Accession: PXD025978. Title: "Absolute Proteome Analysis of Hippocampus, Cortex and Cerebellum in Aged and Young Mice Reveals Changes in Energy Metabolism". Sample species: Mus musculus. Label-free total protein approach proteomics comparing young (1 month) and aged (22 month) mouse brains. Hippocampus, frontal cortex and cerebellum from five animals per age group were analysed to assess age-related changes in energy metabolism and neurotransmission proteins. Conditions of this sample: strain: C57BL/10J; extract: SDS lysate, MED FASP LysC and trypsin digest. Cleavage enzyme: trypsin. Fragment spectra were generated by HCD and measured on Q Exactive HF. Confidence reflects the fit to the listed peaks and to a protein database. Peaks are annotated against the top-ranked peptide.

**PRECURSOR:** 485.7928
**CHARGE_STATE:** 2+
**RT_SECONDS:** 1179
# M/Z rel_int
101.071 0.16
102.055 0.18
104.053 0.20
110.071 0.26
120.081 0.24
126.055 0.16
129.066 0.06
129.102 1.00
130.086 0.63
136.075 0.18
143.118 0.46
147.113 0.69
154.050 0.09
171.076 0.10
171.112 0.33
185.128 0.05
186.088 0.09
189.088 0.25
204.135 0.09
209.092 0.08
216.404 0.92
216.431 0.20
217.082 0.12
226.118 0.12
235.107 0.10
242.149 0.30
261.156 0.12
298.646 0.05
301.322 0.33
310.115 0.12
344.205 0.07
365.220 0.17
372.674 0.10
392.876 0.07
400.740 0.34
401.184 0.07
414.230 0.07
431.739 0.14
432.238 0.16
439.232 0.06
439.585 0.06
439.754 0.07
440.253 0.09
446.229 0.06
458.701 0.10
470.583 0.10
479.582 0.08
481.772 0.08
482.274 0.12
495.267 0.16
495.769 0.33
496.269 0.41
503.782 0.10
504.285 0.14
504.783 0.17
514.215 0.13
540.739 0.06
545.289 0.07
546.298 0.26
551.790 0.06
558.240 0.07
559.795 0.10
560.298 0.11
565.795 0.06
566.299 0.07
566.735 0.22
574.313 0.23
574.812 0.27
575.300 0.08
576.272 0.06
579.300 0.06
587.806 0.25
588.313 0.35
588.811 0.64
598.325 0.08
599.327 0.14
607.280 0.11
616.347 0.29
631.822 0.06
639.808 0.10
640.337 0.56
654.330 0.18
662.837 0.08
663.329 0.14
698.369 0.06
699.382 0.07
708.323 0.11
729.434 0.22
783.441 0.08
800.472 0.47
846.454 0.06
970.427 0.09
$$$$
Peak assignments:
y(1) +K 147.113
y(2) +G 204.135
y(5) +QRQ 616.347
y(6) +L 729.434
y(6) 2+ 365.220
y(7) +A 800.472
y(7) 2+ 400.740
b(2) +GL 171.112
b(3) +A 242.149
y(1)-H2O 129.102
y(1)-NH3 130.086
y(5)-NH3 599.327
y(7)-NH3 783.441
a(2) 143.118
imm Q 101.071
Best candidate: GLALQRQGK (confidence 0.99)
Mods: none; Precursor error: -0.9 ppm; Cleavages seen: 5 of 8; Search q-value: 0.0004; Organism: Mus musculus; Stretches of unproven order: G1-L2, Q5-Q7